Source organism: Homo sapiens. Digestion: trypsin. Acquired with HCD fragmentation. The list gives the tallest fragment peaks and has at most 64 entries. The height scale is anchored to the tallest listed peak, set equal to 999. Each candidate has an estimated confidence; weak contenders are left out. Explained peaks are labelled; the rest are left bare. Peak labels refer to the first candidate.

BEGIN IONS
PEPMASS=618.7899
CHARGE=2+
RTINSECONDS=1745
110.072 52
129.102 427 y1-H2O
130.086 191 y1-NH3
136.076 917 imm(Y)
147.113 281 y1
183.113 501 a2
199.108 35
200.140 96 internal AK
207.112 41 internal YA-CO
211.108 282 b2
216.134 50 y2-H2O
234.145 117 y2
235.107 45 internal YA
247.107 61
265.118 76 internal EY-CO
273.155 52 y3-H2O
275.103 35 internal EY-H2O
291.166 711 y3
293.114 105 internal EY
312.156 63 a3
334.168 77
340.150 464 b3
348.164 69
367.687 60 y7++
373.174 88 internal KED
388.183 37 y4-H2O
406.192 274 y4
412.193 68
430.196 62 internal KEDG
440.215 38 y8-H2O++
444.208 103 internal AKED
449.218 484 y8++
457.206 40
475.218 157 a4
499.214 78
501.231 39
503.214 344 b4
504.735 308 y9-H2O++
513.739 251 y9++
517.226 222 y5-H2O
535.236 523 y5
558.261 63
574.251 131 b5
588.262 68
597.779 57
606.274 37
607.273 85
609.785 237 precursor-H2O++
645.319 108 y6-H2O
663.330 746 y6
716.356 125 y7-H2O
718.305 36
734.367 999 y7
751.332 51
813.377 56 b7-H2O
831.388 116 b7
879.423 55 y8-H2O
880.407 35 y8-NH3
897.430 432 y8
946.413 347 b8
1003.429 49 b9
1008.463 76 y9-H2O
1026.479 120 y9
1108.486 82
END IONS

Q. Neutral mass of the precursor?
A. Taking the proton mass 1.00728 off the m/z and then multiplying by 2 gives 1235.565 Da.

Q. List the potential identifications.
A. {"[Gln->pyro-Glu]-QVEYAKEDGSK": "99%"}

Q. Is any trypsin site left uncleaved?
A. Yes, 1: after K6.

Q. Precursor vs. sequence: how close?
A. Against the calculated m/z of 618.7908, the error is -1.4 ppm.